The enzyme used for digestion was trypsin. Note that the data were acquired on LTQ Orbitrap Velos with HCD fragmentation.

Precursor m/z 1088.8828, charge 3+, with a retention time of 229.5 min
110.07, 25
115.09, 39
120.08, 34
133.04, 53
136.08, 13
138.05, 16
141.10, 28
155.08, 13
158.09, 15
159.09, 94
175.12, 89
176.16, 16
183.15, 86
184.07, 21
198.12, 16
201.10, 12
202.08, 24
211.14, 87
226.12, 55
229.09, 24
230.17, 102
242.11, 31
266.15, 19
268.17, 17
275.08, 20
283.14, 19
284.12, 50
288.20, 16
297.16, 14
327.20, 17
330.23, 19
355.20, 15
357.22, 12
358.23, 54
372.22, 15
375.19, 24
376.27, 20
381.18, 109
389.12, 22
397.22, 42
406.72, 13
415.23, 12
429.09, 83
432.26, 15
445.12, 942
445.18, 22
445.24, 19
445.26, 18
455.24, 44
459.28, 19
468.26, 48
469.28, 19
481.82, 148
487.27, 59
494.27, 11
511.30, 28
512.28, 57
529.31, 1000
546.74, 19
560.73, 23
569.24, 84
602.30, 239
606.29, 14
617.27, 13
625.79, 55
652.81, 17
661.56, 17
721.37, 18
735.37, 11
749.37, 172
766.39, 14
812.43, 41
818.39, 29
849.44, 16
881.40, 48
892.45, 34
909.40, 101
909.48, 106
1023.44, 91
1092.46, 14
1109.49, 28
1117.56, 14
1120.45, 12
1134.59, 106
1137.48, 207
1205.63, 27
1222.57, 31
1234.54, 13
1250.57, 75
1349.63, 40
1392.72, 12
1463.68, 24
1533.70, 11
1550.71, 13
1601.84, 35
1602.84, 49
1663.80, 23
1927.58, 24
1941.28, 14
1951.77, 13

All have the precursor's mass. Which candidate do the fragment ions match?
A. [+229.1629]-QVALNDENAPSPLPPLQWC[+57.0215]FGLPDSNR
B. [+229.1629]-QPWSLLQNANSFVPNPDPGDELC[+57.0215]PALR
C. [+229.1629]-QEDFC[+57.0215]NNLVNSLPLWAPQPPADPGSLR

C fits best.

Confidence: 99%
Labelled peaks: 175.12 -> y1, 288.20 -> y2, 432.26 -> y4, 529.31 -> y5, 812.43 -> y8, 406.72 -> y8++, 909.48 -> y9, 455.24 -> y9++, 1134.59 -> y11, 1205.63 -> y12, 1601.84 -> y15, 358.23 -> b1, 487.27 -> b2, 602.30 -> b3, 749.37 -> b4, 909.40 -> b5, 1023.44 -> b6, 1137.48 -> b7, 1250.57 -> b8, 1349.63 -> b9, 1463.68 -> b10, 1550.71 -> b11, 1663.80 -> b12, 158.09 -> y1-NH3, 357.22 -> y3-H2O, 415.23 -> y4-NH3, 511.30 -> y5-H2O, 512.28 -> y5-NH3, 892.45 -> y9-NH3, 1117.56 -> y11-NH3, 1120.45 -> b7-NH3, 330.23 -> a1, 459.28 -> a2, 721.37 -> a4, 881.40 -> a5, 1109.49 -> a7, 1222.57 -> a8, 155.08 -> int(PG), 183.15 -> int(LP-CO), 184.07 -> int(NS-H2O), 198.12 -> int(PQ-CO), 201.10 -> int(NN-CO), 202.08 -> int(NS), 211.14 -> int(LP), 226.12 -> int(PQ), 229.09 -> int(NN), 242.11 -> int(PGS), 266.15 -> int(PPA), 275.08 -> int(C[+57.0215]N), 284.12 -> int(PAD), 297.16 -> int(APQ), 327.20 -> int(NLV), 355.20 -> int(PGSL), 381.18 -> int(PPAD), 389.12 -> int(C[+57.0215]NN), 397.22 -> int(PLW), 468.26 -> int(PLWA), 606.29 -> int(PQPPAD), 120.08 -> imm(F), 133.04 -> imm(C(cam)), 159.09 -> imm(W), 230.17 -> tag ion, 1602.84 -> y15 iso1